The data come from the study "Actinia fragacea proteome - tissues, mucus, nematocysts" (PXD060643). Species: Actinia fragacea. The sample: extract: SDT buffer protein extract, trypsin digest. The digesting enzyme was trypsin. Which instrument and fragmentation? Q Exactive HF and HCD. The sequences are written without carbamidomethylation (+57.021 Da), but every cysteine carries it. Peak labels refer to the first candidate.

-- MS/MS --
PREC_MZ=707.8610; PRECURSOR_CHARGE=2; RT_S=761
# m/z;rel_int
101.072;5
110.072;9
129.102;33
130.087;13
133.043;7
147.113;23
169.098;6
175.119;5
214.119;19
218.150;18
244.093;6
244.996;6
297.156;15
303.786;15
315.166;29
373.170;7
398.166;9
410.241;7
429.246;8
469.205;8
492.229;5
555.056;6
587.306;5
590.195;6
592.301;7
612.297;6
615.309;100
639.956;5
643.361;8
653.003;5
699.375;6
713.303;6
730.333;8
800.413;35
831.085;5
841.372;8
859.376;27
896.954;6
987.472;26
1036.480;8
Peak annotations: y1-H2O = 129.10; y1-NH3 = 130.09; y1 = 147.11; b2 = 214.12; y2 = 218.15; internal-NE = 244.09; b3-H2O = 297.16; b3 = 315.17; internal-KED = 373.17; internal-PGNE = 398.17; b4-H2O = 410.24; internal-PGNEA = 469.21; y11-H2O^2+ = 592.30; y6 = 615.31; y7-NH3 = 713.30; y7 = 730.33; b7 = 800.41; y8-H2O = 841.37; y8 = 859.38; y9 = 987.47
Best match: VNTLKEDPGNEAK (99%)
PTMs: none | Formula: C59H99N17O23 | Theoretical neutral mass: 1413.7100 Da | Mass error: -1.8 ppm | Bond coverage: 8 of 12